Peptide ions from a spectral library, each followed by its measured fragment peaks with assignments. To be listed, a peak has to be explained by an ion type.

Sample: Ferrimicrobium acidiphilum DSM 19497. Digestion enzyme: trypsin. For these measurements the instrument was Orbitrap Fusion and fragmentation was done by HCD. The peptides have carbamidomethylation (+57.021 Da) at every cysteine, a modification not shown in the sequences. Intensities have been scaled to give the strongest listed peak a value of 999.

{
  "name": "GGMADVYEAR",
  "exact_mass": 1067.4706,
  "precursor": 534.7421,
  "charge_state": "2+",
  "peak_list": [
  {"mz": 104.05, "intensity": 503, "ann": "imm. M"},
  {"mz": 115.05, "intensity": 21, "ann": "b2"},
  {"mz": 175.12, "intensity": 82, "ann": "y1"},
  {"mz": 189.07, "intensity": 22, "ann": "int(GM)"},
  {"mz": 218.10, "intensity": 28, "ann": "a3"},
  {"mz": 229.13, "intensity": 27, "ann": "y2-NH3"},
  {"mz": 246.09, "intensity": 274, "ann": "b3"},
  {"mz": 246.16, "intensity": 183, "ann": "y2"},
  {"mz": 289.13, "intensity": 33, "ann": "a4"},
  {"mz": 317.13, "intensity": 62, "ann": "b4"},
  {"mz": 318.11, "intensity": 43, "ann": "int(MAD)"},
  {"mz": 319.17, "intensity": 17, "ann": "y5++"},
  {"mz": 375.20, "intensity": 117, "ann": "y3"},
  {"mz": 414.14, "intensity": 51, "ann": "b5-H2O"},
  {"mz": 432.15, "intensity": 61, "ann": "b5"},
  {"mz": 521.24, "intensity": 26, "ann": "y4-NH3"},
  {"mz": 525.74, "intensity": 22, "ann": "parent-H2O++"},
  {"mz": 531.22, "intensity": 22, "ann": "b6"},
  {"mz": 538.26, "intensity": 588, "ann": "y4"},
  {"mz": 637.33, "intensity": 425, "ann": "y5"},
  {"mz": 735.33, "intensity": 26, "ann": "y6-NH3"},
  {"mz": 752.36, "intensity": 999, "ann": "y6"},
  {"mz": 823.39, "intensity": 865, "ann": "y7"},
  {"mz": 954.44, "intensity": 43, "ann": "y8"}
]
}
Reliability: high

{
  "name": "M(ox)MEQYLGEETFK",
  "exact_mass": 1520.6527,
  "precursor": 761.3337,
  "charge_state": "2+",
  "peak_list": [
  {"mz": 215.08, "intensity": 81, "ann": "b2-CH4SO"},
  {"mz": 279.08, "intensity": 528, "ann": "b2"},
  {"mz": 395.23, "intensity": 96, "ann": "y3"},
  {"mz": 408.13, "intensity": 414, "ann": "b3"},
  {"mz": 524.27, "intensity": 162, "ann": "y4"},
  {"mz": 536.19, "intensity": 124, "ann": "b4"},
  {"mz": 671.26, "intensity": 99, "ann": "a5"},
  {"mz": 699.25, "intensity": 174, "ann": "b5"},
  {"mz": 710.34, "intensity": 999, "ann": "y6"},
  {"mz": 729.34, "intensity": 421, "ann": "parent-CH4SO++"},
  {"mz": 812.34, "intensity": 92, "ann": "b6"},
  {"mz": 823.42, "intensity": 754, "ann": "y7"},
  {"mz": 986.49, "intensity": 949, "ann": "y8"},
  {"mz": 1097.52, "intensity": 305, "ann": "y9-NH3"},
  {"mz": 1114.55, "intensity": 690, "ann": "y9"},
  {"mz": 1225.57, "intensity": 138, "ann": "y10-H2O"},
  {"mz": 1243.59, "intensity": 982, "ann": "y10"},
  {"mz": 1374.62, "intensity": 168, "ann": "y11"}
]
}
Reliability: fairly high
Other candidates: MM(ox)EQYLGEETFK [very low]

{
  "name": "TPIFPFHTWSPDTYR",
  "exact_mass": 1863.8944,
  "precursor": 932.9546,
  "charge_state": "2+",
  "peak_list": [
  {"mz": 171.11, "intensity": 80, "ann": "a2"},
  {"mz": 199.11, "intensity": 129, "ann": "b2"},
  {"mz": 312.19, "intensity": 198, "ann": "b3"},
  {"mz": 439.23, "intensity": 210, "ann": "y3"},
  {"mz": 459.26, "intensity": 157, "ann": "b4"},
  {"mz": 651.31, "intensity": 142, "ann": "y5"},
  {"mz": 695.33, "intensity": 151, "ann": "y11-NH3++"},
  {"mz": 703.83, "intensity": 221, "ann": "y11++"},
  {"mz": 738.34, "intensity": 103, "ann": "y6"},
  {"mz": 777.37, "intensity": 240, "ann": "y12++"},
  {"mz": 777.87, "intensity": 270, "ann": "y12++ isotope"},
  {"mz": 923.48, "intensity": 122, "ann": "b8-H2O"},
  {"mz": 924.44, "intensity": 358, "ann": "parent-NH3++"},
  {"mz": 1025.47, "intensity": 204, "ann": "y8"},
  {"mz": 1162.52, "intensity": 169, "ann": "y9"},
  {"mz": 1309.61, "intensity": 158, "ann": "y10"},
  {"mz": 1406.65, "intensity": 999, "ann": "y11"},
  {"mz": 1553.72, "intensity": 190, "ann": "y12"}
]
}
Reliability: high

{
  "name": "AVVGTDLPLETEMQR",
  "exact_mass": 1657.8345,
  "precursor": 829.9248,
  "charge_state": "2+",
  "peak_list": [
  {"mz": 143.12, "intensity": 62, "ann": "a2"},
  {"mz": 171.11, "intensity": 100, "ann": "b2"},
  {"mz": 175.12, "intensity": 12, "ann": "y1"},
  {"mz": 256.09, "intensity": 17, "ann": "int(GTD-H2O)"},
  {"mz": 258.14, "intensity": 10, "ann": "int(VGT)"},
  {"mz": 270.18, "intensity": 29, "ann": "b3"},
  {"mz": 274.10, "intensity": 20, "ann": "int(GTD)"},
  {"mz": 373.17, "intensity": 63, "ann": "int(VGTD)"},
  {"mz": 387.19, "intensity": 21, "ann": "int(GTDL)"},
  {"mz": 428.25, "intensity": 12, "ann": "b5"},
  {"mz": 434.22, "intensity": 19, "ann": "y3"},
  {"mz": 441.24, "intensity": 16, "ann": "int(PLET)"},
  {"mz": 502.25, "intensity": 48, "ann": "y8++"},
  {"mz": 525.27, "intensity": 17, "ann": "b6-H2O"},
  {"mz": 543.28, "intensity": 45, "ann": "b6"},
  {"mz": 558.79, "intensity": 13, "ann": "y9++"},
  {"mz": 563.26, "intensity": 21, "ann": "y4"},
  {"mz": 628.36, "intensity": 18, "ann": "a7"},
  {"mz": 638.35, "intensity": 37, "ann": "b7-H2O"},
  {"mz": 656.36, "intensity": 25, "ann": "b7"},
  {"mz": 664.31, "intensity": 73, "ann": "y5"},
  {"mz": 695.35, "intensity": 21, "ann": "y12++"},
  {"mz": 735.87, "intensity": 19, "ann": "y13-H2O++"},
  {"mz": 793.35, "intensity": 60, "ann": "y6"},
  {"mz": 906.44, "intensity": 36, "ann": "y7"},
  {"mz": 985.48, "intensity": 11, "ann": "y8-H2O"},
  {"mz": 986.47, "intensity": 18, "ann": "y8-NH3"},
  {"mz": 1003.49, "intensity": 999, "ann": "y8"},
  {"mz": 1116.57, "intensity": 177, "ann": "y9"},
  {"mz": 1231.60, "intensity": 155, "ann": "y10"},
  {"mz": 1332.65, "intensity": 75, "ann": "y11"},
  {"mz": 1371.67, "intensity": 35, "ann": "y12-H2O"},
  {"mz": 1389.67, "intensity": 238, "ann": "y12"},
  {"mz": 1488.74, "intensity": 71, "ann": "y13"}
]
}
Reliability: high

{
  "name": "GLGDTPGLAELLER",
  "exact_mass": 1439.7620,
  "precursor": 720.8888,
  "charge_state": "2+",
  "peak_list": [
  {"mz": 143.12, "intensity": 147, "ann": "a2"},
  {"mz": 155.08, "intensity": 25, "ann": "int(PG)"},
  {"mz": 171.11, "intensity": 67, "ann": "b2"},
  {"mz": 175.12, "intensity": 33, "ann": "y1"},
  {"mz": 217.08, "intensity": 21, "ann": "int(DT)"},
  {"mz": 228.13, "intensity": 36, "ann": "b3"},
  {"mz": 256.09, "intensity": 13, "ann": "int(GDT-H2O)"},
  {"mz": 268.17, "intensity": 16, "ann": "int(PGL)"},
  {"mz": 274.10, "intensity": 89, "ann": "int(GDT)"},
  {"mz": 286.14, "intensity": 19, "ann": "int(LGD)"},
  {"mz": 343.16, "intensity": 43, "ann": "b4"},
  {"mz": 416.21, "intensity": 41, "ann": "a5"},
  {"mz": 417.24, "intensity": 35, "ann": "y3"},
  {"mz": 426.20, "intensity": 73, "ann": "b5-H2O"},
  {"mz": 444.21, "intensity": 137, "ann": "b5"},
  {"mz": 499.29, "intensity": 228, "ann": "y9++"},
  {"mz": 530.33, "intensity": 66, "ann": "y4"},
  {"mz": 540.81, "intensity": 47, "ann": "y10-H2O++"},
  {"mz": 549.81, "intensity": 57, "ann": "y10++"},
  {"mz": 550.31, "intensity": 57, "ann": "y10++ isotope"},
  {"mz": 626.83, "intensity": 17, "ann": "y12-H2O++"},
  {"mz": 627.33, "intensity": 25, "ann": "y12-H2O++ isotope"},
  {"mz": 659.37, "intensity": 58, "ann": "y5"},
  {"mz": 711.88, "intensity": 20, "ann": "parent-H2O++"},
  {"mz": 712.38, "intensity": 61, "ann": "parent-NH3++"},
  {"mz": 730.41, "intensity": 192, "ann": "y6"},
  {"mz": 843.49, "intensity": 59, "ann": "y7"},
  {"mz": 900.52, "intensity": 156, "ann": "y8"},
  {"mz": 980.54, "intensity": 27, "ann": "y9-NH3"},
  {"mz": 997.57, "intensity": 999, "ann": "y9"},
  {"mz": 1098.62, "intensity": 98, "ann": "y10"},
  {"mz": 1213.63, "intensity": 21, "ann": "y11"},
  {"mz": 1252.66, "intensity": 19, "ann": "y12-H2O"},
  {"mz": 1270.67, "intensity": 101, "ann": "y12"},
  {"mz": 1271.67, "intensity": 120, "ann": "y12 isotope"}
]
}
Reliability: high